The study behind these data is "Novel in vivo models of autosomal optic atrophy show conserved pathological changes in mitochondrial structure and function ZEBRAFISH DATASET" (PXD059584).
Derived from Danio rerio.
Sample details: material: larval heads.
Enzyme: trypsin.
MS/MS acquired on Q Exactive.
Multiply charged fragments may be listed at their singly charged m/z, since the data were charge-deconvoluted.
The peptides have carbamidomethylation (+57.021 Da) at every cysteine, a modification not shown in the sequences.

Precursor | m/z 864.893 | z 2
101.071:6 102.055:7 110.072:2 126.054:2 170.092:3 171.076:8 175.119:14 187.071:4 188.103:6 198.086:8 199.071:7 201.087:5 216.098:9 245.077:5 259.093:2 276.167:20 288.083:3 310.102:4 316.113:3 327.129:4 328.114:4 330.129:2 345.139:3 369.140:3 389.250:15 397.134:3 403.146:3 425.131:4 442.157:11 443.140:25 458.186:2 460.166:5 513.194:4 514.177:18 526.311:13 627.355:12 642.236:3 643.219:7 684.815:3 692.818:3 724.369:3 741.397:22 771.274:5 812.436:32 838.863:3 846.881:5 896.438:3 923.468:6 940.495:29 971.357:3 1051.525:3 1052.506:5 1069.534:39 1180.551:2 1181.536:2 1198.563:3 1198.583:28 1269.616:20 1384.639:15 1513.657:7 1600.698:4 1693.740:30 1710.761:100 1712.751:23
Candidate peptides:
- QSEDAEEQANTHLTR: 99%
Elemental formula: C68H109N23O30
Theoretical neutral mass: 1727.7711 Da
Share of listed intensity explained: 67%
Bonds covered: 13 of 14
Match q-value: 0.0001
Source protein: Myosin heavy chain, fast skeletal muscle (myhb, F1QVX3)
Taxon: Danio rerio
Measured neutral mass: 1727.771 Da
Order not shown by the fragments: Q1-S2
Explained peaks:
  1069.534 y9
  812.436 y7
  940.495 y8
  1198.583 y10
  443.140 b4-NH3
  741.397 y6
  276.167 y2
  1269.616 y11
  514.177 b5-NH3
  389.250 y3
  1384.639 y12
  175.119 y1
  526.311 y4
  627.355 y5
  442.157 b4-H2O
  216.098 b2
  198.086 b2-H2O
  643.219 b6-NH3
  102.055 imm E
  199.071 b2-NH3
  188.103 a2
  923.468 y8-NH3
  101.071 a1
  1052.506 y9-NH3
  201.087 internal AE
  771.274 b7-H2O
  460.166 b4
  245.077 internal ED
  327.129 b3-H2O
  328.114 b3-NH3
  513.194 b5-H2O
  187.071 internal DA
  345.139 b3
  316.113 internal EDA
  642.236 b6-H2O
  403.146 internal SEDA
  971.357 b9-NH3
  724.369 y6-NH3
  1051.525 y9-H2O
  692.818 y12²⁺
  259.093 internal EE
  330.129 internal AEE
  458.186 internal AEEQ
  110.072 imm H